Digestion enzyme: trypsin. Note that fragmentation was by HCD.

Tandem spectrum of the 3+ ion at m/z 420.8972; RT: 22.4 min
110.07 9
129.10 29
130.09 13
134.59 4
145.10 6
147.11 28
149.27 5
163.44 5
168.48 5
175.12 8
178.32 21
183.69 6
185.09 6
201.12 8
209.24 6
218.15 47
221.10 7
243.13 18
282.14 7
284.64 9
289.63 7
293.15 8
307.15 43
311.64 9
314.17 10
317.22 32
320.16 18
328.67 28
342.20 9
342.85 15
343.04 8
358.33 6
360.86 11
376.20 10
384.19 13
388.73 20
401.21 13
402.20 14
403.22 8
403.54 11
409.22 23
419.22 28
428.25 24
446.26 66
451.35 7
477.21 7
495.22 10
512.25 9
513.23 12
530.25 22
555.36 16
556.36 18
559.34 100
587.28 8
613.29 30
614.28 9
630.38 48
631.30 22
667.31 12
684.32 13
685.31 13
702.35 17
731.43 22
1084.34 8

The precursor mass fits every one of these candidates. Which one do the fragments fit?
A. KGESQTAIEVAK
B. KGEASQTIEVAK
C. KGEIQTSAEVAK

Option: A; peptide: KGESQTAIEVAK.

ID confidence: 99%
Fragment matches: 129.10 (y1-18), 130.09 (y1-17), 147.11 (y1), 201.12 (y2-17), 218.15 (y2), 243.13 (int IE), 307.15 (b6-18^2), 314.17 (int AIE), 317.22 (y3), 342.20 (int IEV), 384.19 (b4-18), 402.20 (b4), 428.25 (y4-18), 446.26 (y4), 512.25 (b5-18), 513.23 (b5-17), 530.25 (b5), 559.34 (y5), 613.29 (b6-18), 630.38 (y6), 631.30 (b6), 684.32 (b7-18), 685.31 (b7-17), 702.35 (b7), 731.43 (y7)